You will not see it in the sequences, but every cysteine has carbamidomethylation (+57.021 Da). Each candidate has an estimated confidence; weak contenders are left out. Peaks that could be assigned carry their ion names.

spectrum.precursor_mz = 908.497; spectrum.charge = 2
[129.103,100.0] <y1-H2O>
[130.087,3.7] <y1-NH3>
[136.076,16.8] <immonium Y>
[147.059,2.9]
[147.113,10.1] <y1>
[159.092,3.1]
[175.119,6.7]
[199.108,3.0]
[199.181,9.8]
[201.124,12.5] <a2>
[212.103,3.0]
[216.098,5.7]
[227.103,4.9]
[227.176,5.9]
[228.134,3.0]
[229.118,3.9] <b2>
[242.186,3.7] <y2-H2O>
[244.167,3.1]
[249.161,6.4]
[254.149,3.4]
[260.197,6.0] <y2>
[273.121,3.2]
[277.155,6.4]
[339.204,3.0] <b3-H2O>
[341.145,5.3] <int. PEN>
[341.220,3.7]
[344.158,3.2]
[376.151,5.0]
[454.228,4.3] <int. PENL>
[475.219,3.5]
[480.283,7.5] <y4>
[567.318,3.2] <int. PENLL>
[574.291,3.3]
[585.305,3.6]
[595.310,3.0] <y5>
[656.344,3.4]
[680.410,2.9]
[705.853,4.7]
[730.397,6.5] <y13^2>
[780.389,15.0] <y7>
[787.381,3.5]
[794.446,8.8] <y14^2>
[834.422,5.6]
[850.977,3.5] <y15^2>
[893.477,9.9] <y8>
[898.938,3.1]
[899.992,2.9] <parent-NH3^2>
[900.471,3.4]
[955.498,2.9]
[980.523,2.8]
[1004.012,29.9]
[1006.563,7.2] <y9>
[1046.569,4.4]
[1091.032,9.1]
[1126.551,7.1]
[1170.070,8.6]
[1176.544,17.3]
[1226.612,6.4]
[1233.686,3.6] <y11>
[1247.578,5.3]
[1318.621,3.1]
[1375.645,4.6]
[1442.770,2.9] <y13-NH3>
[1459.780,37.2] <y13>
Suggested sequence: DLKPENLLLGQDGYLK, secure
Chemical formula: C82H134N20O26; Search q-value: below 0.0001; Precursor neutral mass: 1814.979 Da
Likely co-fragmented peptide: LINTGAAPEYMAYQFK (2+), giving 227.176 (b2), 341.220 (b3), 585.305 (y4), 656.344 (y5), 787.381 (y6), 1176.544 (y9), 1247.578 (y10), 1318.621 (y11), 1375.645 (y12)

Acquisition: The sample under study is from Ectocarpus siliculosus. Conditions of this sample: strain: Ec32; material: histones from isolated nuclei; extract: acid-extracted histones, SDS-PAGE gel band, protease digest. The digestion used trypsin. These are HCD spectra acquired on Q Exactive HF-X.